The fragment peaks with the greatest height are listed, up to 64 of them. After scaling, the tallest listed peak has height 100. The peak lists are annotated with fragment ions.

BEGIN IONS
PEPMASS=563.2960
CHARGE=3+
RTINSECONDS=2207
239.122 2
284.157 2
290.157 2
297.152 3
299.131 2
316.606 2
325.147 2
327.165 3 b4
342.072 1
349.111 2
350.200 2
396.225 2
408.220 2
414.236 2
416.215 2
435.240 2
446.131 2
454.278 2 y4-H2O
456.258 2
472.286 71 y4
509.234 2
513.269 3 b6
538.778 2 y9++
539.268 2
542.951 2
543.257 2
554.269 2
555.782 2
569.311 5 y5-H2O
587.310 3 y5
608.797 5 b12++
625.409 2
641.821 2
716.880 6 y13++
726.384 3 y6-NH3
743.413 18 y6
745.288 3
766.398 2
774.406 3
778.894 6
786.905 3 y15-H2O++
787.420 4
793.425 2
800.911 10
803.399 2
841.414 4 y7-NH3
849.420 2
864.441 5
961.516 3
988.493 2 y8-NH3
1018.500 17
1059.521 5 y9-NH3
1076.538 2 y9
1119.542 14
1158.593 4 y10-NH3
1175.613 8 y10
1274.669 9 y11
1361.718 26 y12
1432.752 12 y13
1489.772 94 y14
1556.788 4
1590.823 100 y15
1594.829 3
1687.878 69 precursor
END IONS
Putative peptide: PTGASVVAFDRDPTVR
Reliability: 99%
Modified residues: none; Molecular formula: C73H118N22O24; Precursor mass error: -1.6 ppm; Observed mass: 1686.866 Da; Peptide ends: one end was not made by the enzyme

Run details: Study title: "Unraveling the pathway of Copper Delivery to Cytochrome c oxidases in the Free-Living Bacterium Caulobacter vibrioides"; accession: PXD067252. The sample under study is from Caulobacter vibrioides NA1000. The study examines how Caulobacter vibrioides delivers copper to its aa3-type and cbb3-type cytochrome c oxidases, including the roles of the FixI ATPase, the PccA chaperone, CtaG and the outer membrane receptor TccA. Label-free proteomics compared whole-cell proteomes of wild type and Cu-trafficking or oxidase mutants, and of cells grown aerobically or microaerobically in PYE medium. The sample: strain: NA1000; material: whole cells. The protein sample was treated with trypsin for digestion. MS/MS acquired on timsTOF Pro.